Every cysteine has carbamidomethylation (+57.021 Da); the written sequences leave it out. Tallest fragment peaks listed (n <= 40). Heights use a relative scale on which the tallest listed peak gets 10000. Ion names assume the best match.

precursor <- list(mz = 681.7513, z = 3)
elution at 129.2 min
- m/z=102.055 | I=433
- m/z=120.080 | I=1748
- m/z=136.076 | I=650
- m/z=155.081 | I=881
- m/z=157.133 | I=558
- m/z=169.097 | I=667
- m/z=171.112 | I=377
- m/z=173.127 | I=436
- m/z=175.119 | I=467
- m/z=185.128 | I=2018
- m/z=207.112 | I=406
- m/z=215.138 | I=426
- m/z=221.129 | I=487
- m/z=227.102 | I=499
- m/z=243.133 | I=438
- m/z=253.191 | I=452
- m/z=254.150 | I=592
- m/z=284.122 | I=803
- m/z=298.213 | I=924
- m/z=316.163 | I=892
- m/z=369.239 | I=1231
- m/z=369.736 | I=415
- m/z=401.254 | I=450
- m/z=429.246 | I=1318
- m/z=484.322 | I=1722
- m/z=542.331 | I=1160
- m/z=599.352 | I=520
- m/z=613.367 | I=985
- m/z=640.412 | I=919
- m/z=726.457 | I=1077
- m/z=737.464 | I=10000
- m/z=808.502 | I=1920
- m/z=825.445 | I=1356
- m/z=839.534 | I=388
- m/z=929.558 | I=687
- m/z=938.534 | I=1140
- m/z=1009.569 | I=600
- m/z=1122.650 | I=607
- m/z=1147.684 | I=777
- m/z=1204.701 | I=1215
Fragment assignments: 102.055 immonium E; 120.080 immonium F; 155.081 int. GP; 157.133 a(2); 169.097 int. PA; 171.112 int. IG; 175.119 y(1); 185.128 b(2); 215.138 int. EI-CO; 227.102 int. PE; 243.133 int. EI; 254.150 int. PGV; 284.122 int. GPE; 298.213 b(3); 316.163 int. PAF; 369.239 y(7) 2+; 429.246 int. IPAF; 484.322 y(4); 542.331 int. PAFLI; 599.352 int. PAFLIG; 613.367 b(6); 640.412 y(6); 726.457 b(7); 737.464 y(7); 808.502 y(8); 839.534 b(8); 1122.650 b(11); 1147.684 y(11); 1204.701 y(12)
Suggested sequence: LAIPAFLIGPEIAPGVPVLR
Confidence: 99%
Chemical formula: C99H163N23O23 | Calculated mass: 2042.2292 Da | Precursor mass error: +1.4 ppm | Explained intensity: 83% | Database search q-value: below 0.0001 | Precursor neutral mass: 2042.232 Da | Order not fixed by the main ion series: L1-A2, P4-F6, P10-E11, G15-V16, P17-L19

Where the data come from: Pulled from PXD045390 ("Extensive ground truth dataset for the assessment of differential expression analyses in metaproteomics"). Proteins were proteolysed with trypsin. Spectra were acquired by HCD fragmentation; the instrument was Orbitrap Exploris 480.